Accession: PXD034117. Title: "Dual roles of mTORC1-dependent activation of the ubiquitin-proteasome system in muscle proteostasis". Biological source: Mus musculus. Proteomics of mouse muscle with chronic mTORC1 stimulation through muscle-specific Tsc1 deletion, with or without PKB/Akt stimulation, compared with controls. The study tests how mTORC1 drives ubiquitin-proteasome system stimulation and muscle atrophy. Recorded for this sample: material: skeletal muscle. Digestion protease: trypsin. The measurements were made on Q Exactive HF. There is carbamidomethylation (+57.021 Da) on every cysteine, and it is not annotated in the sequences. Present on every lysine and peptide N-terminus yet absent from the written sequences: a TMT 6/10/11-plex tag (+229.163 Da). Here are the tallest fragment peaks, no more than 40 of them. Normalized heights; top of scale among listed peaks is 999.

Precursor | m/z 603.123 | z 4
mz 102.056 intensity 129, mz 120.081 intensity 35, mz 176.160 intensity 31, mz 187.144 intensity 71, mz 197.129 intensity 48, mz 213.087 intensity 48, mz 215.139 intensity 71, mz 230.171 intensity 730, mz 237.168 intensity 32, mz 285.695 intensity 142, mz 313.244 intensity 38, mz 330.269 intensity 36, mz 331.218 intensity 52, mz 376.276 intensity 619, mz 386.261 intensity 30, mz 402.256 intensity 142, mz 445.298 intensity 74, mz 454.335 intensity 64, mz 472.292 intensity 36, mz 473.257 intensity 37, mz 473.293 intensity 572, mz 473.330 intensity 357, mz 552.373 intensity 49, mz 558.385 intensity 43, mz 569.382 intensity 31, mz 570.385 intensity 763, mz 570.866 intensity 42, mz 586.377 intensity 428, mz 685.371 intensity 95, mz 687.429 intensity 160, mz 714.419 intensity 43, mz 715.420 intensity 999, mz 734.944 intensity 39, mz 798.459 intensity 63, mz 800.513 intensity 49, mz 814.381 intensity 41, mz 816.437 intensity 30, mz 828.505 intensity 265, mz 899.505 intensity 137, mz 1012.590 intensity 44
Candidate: TAAIEIITLDKPDPPK [99%]
Chemical formula: C102[13C]12H192N21[15N]3O31 | Theoretical neutral mass: 2408.4499 Da | Share of listed intensity explained: 89% | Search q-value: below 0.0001
Fragment matches:
mz 102.056 intensity 129 = imm. E, mz 120.081 intensity 35 = none, mz 176.160 intensity 31 = none, mz 187.144 intensity 71 = internal IT-CO, mz 197.129 intensity 48 = internal IT-H2O, mz 213.087 intensity 48 = internal PD, mz 215.139 intensity 71 = internal IT, mz 230.171 intensity 730 = whole tag, mz 237.168 intensity 32 = y2++, mz 285.695 intensity 142 = y3++, mz 313.244 intensity 38 = none, mz 330.269 intensity 36 = none, mz 331.218 intensity 52 = b1, mz 376.276 intensity 619 = y1, mz 386.261 intensity 30 = none, mz 402.256 intensity 142 = b2, mz 445.298 intensity 74 = a3, mz 454.335 intensity 64 = none, mz 472.292 intensity 36 = none, mz 473.257 intensity 37 = none, mz 473.293 intensity 572 = b3, mz 473.330 intensity 357 = y2, mz 552.373 intensity 49 = y3-H2O, mz 558.385 intensity 43 = a4, mz 569.382 intensity 31 = none, mz 570.385 intensity 763 = y3, mz 570.866 intensity 42 = none, mz 586.377 intensity 428 = b4, mz 685.371 intensity 95 = internal DKPD, mz 687.429 intensity 160 = a5, mz 714.419 intensity 43 = none, mz 715.420 intensity 999 = b5, mz 734.944 intensity 39 = y9++, mz 798.459 intensity 63 = none, mz 800.513 intensity 49 = a6, mz 814.381 intensity 41 = none, mz 816.437 intensity 30 = none, mz 828.505 intensity 265 = b6, mz 899.505 intensity 137 = none, mz 1012.590 intensity 44 = none